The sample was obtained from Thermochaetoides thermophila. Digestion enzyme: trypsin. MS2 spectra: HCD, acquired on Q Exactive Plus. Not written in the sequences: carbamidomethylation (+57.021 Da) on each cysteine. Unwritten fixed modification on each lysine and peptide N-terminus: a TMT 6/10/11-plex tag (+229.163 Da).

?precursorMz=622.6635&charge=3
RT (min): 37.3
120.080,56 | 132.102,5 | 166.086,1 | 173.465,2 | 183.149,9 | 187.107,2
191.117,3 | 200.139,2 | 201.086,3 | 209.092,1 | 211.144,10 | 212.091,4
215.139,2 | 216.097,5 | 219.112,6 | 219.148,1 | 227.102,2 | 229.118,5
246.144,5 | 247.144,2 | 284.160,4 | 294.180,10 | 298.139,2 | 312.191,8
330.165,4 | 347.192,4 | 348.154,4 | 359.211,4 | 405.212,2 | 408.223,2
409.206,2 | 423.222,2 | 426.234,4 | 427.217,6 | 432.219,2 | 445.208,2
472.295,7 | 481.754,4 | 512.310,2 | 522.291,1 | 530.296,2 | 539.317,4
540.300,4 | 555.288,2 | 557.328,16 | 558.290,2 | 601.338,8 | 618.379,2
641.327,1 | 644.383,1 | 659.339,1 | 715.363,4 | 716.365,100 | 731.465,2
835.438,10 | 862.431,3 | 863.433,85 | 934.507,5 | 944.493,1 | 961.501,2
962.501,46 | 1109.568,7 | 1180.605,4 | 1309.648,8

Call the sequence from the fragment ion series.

Precursor (3+) at m/z 622.6635: neutral mass 1864.969 Da.

y series from the C-terminal end, starting value H2O + H+ (19.018):
y1 132.102: +113.084 = L/I
y2 246.144: +114.042 = N
y3 347.192: +101.048 = T
y5 557.328: +210.136 = a gap that may be L/I + P (this step gives no order)
Remaining mass between the last y ion and MH+: 1308.65 = a gap of unknown composition

From the N-terminus, the b series, with one proton (1.007) as its origin:
b1 359.211: +358.204 = E with the terminal +229.16
b2 472.295: +113.084 = L/I
b3 601.338: +129.043 = E
b4 716.365: +115.027 = D
b5 863.433: +147.068 = F
b6 962.501: +99.068 = V
b7 1109.568: +147.067 = F
b8 1180.605: +71.037 = A
b9 1309.648: +129.043 = E

So far the sequence reads ELEDFVFAE[210.136]TNL, with masses in place of the unread parts. Each L may be isoleucine.

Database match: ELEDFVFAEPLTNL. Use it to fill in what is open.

PL weighs 210.137, for the gap of 210.136.
Total: 1864.966 Da calculated, 1864.969 Da from the precursor.

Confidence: 0.99
Matched peaks: 120.080 is imm F | 132.102 is y(1) | 183.149 is PL-CO internal | 191.117 is FA-CO internal | 201.086 is AE internal | 209.092 is EP-H2O internal | 211.144 is PL internal | 215.139 is LT internal | 216.097 is TN internal | 219.112 is FA internal | 219.148 is FV-CO internal | 227.102 is EP internal | 229.118 is y(2)-NH3 | 246.144 is y(2) | 247.144 is FV internal | 294.180 is PLT-H2O internal | 298.139 is AEP internal | 312.191 is PLT internal | 330.165 is y(3)-NH3 | 347.192 is y(3) | 348.154 is FAE internal | 359.211 is b(1) | 426.234 is PLTN internal | 445.208 is FAEP internal | 472.295 is b(2) | 539.317 is y(5)-H2O | 540.300 is y(5)-NH3 | 557.328 is y(5) | 601.338 is b(3) | 716.365 is b(4) | 835.438 is a(5) | 863.433 is b(5) | 934.507 is a(6) | 944.493 is b(6)-H2O | 962.501 is b(6) | 1109.568 is b(7) | 1180.605 is b(8) | 1309.648 is b(9)